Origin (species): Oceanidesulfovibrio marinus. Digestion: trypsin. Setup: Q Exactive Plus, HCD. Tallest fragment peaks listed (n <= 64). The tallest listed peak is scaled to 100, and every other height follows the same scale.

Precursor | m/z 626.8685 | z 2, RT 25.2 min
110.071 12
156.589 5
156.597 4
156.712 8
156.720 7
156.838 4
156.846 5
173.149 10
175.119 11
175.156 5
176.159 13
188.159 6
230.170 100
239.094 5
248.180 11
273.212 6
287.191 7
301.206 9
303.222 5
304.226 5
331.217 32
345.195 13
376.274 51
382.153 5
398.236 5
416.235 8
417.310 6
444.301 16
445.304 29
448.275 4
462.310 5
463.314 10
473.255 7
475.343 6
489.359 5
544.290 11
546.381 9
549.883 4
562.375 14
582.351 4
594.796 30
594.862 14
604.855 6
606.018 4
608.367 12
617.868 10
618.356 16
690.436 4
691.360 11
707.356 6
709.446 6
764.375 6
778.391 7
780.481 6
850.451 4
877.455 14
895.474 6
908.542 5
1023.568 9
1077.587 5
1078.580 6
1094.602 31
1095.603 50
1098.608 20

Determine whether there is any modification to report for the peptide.
The answer is yes: a TMT 6/10/11-plex tag on the N-terminus and a TMT 6/10/11-plex tag on K8.

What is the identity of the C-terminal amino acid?
Lysine, written K.

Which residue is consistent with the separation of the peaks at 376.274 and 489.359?
The interval measures 113.085 and matches leucine or isoleucine (L/I), residue mass 113.084.

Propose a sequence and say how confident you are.
[TMT6plex]-DGAAYGLK[TMT6plex] (99%)

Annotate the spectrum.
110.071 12 ?
156.589 5 ?
156.597 4 ?
156.712 8 ?
156.720 7 ?
156.838 4 ?
156.846 5 ?
173.149 10 ?
175.119 11 ?
175.156 5 ?
176.159 13 ?
188.159 6 ?
230.170 100 intact tag
239.094 5 ?
248.180 11 ?
273.212 6 ?
287.191 7 ?
301.206 9 ?
303.222 5 ?
304.226 5 ?
331.217 32 ?
345.195 13 b1
376.274 51 y1
382.153 5 ?
398.236 5 ?
416.235 8 ?
417.310 6 ?
444.301 16 ?
445.304 29 ?
448.275 4 ?
462.310 5 ?
463.314 10 ?
473.255 7 b3
475.343 6 ?
489.359 5 y2
544.290 11 b4
546.381 9 y3
549.883 4 ?
562.375 14 ?
582.351 4 ?
594.796 30 ?
594.862 14 ?
604.855 6 ?
606.018 4 ?
608.367 12 ?
617.868 10 parent-H2O 2+
618.356 16 parent-NH3 2+
690.436 4 ?
691.360 11 ?
707.356 6 b5
709.446 6 y4
764.375 6 b6
778.391 7 ?
780.481 6 y5
850.451 4 ?
877.455 14 b7
895.474 6 ?
908.542 5 y7
1023.568 9 ?
1077.587 5 ?
1078.580 6 ?
1094.602 31 ?
1095.603 50 ?
1098.608 20 ?

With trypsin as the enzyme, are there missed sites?
It has none.

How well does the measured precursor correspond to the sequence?
By calculation the m/z is 626.8687, which means an error of -0.3 ppm.

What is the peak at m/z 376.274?
m/z 376.274 represents y1, namely the last residue (K), charge 1+.

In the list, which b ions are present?
b1, b3, b4, b5, b6 and b7.